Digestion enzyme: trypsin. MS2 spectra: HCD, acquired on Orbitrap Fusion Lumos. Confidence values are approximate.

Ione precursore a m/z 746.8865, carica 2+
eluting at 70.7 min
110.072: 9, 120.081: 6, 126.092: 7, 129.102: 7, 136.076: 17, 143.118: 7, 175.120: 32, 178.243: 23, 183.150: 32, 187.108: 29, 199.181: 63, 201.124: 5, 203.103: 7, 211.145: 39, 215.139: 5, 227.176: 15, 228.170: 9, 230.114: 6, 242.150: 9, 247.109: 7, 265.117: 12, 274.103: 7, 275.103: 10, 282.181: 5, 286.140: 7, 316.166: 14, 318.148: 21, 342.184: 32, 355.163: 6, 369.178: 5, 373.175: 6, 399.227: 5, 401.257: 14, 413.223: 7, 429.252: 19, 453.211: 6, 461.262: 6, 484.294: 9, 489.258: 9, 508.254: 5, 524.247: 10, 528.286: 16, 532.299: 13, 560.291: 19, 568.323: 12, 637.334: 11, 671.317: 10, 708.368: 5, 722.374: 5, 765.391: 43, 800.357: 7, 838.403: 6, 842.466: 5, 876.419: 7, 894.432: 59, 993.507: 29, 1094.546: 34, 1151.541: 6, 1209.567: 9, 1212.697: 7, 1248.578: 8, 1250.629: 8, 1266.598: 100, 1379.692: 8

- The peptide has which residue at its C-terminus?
  Arginine, symbol R.

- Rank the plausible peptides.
  IIGDTVEGALAYDR
P(correct): 0.99
Lower-ranked matches: none found

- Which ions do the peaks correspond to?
  imm(Y) = 136.076, y1 = 175.120, a2 = 199.181, int TV = 201.124, b2 = 227.176, int GAL = 242.150, int GDT = 274.103, int IGD = 286.140, int GDTV = 373.175, b4 = 399.227, y3 = 453.211, y4 = 524.247, y5 = 637.334, y6 = 708.368, y7 = 765.391, y8-H2O = 876.419, y8 = 894.432, y9 = 993.507, y10 = 1094.546, y11 = 1209.567, y12-H2O = 1248.578, y12 = 1266.598, y13 = 1379.692

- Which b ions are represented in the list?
  b2 and b4.

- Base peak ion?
  Peak m/z 1266.598 -> y12: the last 12 residues (GDTVEGALAYDR), charge 1+.

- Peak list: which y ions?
  y1, y3, y4, y5, y6, y7, y8, y9, y10, y11, y12 and y13.